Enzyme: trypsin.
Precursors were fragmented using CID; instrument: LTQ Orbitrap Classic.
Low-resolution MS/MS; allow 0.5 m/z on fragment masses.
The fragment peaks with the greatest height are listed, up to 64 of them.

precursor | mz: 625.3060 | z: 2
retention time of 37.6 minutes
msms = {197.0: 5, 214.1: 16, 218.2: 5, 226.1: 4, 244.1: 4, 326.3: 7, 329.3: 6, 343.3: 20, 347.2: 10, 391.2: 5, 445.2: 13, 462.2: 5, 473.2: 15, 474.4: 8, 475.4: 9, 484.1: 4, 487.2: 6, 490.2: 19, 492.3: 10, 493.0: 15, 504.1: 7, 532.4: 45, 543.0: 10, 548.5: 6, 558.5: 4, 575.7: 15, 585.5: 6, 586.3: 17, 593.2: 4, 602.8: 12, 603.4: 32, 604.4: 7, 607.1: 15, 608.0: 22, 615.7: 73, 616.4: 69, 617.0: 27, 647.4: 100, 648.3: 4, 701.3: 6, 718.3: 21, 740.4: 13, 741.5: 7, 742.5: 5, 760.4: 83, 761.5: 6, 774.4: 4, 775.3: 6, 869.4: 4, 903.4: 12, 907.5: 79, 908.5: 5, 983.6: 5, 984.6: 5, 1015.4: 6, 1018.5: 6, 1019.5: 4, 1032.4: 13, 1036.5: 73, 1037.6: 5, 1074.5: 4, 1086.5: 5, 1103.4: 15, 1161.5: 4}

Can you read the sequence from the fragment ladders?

Taking the precursor at m/z 625.3060 with its charge of 2+, we get a neutral mass of 1248.597 Da.

y fragments, read from the C-terminus, starting with one water and one proton (19.018):
y2 218.2: +199.2 = a gap that could be A + K/Q
y3 347.2: +129.0 = E
y4 475.4: +128.2 = K/Q
y5 532.4: +57.0 = G
y6 647.4: +115.0 = D
y7 760.4: +113.0 = L/I
y8 907.5: +147.1 = F
y9 1036.5: +129.0 = E
The last y ion falls 213.1 short of MH+, which corresponds to a gap that could be G + R, or N + V

The b series goes from the N-terminus, and its starting value is a proton (1.007):
b2 214.1: +213.1 = a gap that could be G + R, or N + V
b3 343.3: +129.2 = E
b4 490.2: +146.9 = F
b5 603.4: +113.2 = L/I
b6 718.3: +114.9 = D
b7 775.3: +57.0 = G
b8 903.4: +128.1 = K/Q
b9 1032.4: +129.0 = E
b10 1103.4: +71.0 = A
Step from the last b ion to MH+ less water: 128.2 = K/Q

The steps fix <gap 213.1>EFLDG(K/Q)EA(K/Q), where a mass stands for residues that they leave open. L = Leu or Ile.

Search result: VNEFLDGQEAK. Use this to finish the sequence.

VN weighs 213.111, for the gap of 213.1.
Calculated mass 1248.599 Da; observed 1248.597 Da.

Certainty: 0.99
Peak annotations:
ion	m/z
y2 +AK	218.2
y3 +E	347.2
y4 +Q	475.4
y5 +G	532.4
y6 +D	647.4
y7 +L	760.4
y8 +F	907.5
y9 +E	1036.5
y10(2+) +N	575.7
b2 +VN	214.1
b3 +E	343.3
b4 +F	490.2
b5 +L	603.4
b6 +D	718.3
b7 +G	775.3
b8 +Q	903.4
b9 +E	1032.4
b10 +A	1103.4
y3-H2O	329.3
y8-H2O(2+)	445.2
y9-H2O	1018.5
b2-NH3	197.0
b3-NH3	326.3
b4-NH3	473.2
b5-NH3	586.3
b6-NH3	701.3
b9-NH3	1015.4
b10-NH3	1086.5
a4	462.2
prec-H2O(2+)	616.4
b5 iso1	604.4
y6 iso1	648.3
y7 iso1	761.5
y8 iso1	908.5
y9 iso1	1037.6